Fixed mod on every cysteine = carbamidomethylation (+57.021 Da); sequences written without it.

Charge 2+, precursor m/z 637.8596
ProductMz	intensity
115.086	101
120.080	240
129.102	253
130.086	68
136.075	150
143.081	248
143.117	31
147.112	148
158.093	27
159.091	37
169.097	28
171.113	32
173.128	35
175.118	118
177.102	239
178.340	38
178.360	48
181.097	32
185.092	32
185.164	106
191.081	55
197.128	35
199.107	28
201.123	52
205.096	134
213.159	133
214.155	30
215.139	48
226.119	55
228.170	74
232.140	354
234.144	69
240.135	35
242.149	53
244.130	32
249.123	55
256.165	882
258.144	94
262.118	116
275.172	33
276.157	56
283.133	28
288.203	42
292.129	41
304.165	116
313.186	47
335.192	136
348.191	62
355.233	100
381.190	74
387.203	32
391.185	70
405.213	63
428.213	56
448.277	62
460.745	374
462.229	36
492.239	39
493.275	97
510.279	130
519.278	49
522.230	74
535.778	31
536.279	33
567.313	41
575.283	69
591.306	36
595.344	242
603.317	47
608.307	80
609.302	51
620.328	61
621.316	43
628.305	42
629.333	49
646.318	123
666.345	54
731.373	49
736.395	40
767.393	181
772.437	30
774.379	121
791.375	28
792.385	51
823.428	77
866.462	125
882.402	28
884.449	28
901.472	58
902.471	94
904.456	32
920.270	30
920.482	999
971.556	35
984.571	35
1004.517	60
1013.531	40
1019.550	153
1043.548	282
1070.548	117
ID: [Carbamyl]-VIVPSKDFAQK [strong]
Precursor error: +1.3 ppm | Intensity explained: 50% | Backbone bonds with an ion: 9 of 10 | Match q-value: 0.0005 | Precursor neutral mass: 1273.705 Da | Order not fixed by the main ion series: F8-A9
Annotation: 920.482: y8, 256.165: b2, 460.745: y8^2, 129.102: y1-H2O, 143.081: b1, 120.080: imm. F, 1019.550: y9, 147.112: y1, 213.159: IV internal, 510.279: y9^2, 646.318: PSKDFA internal, 185.164: IV-CO internal, 115.086: a1, 355.233: b3, 493.275: y4, 258.144: y2-NH3, 902.471: y8-H2O, 608.307: y5, 823.428: y7, 228.170: a2, 575.283: PSKDF internal, 130.086: y1-NH3, 428.213: PSKD internal, 313.186: PSK internal, 736.395: y6, 197.128: VP internal, 275.172: y2, 185.092: PS internal, 244.130: KD internal

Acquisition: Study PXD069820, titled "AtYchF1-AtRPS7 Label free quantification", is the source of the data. Sample from Arabidopsis thaliana. The sample: material: whole seedlings; time: 11 days old. Cleavage enzyme: trypsin. Acquisition details: instrument Orbitrap Fusion Lumos, fragmentation HCD.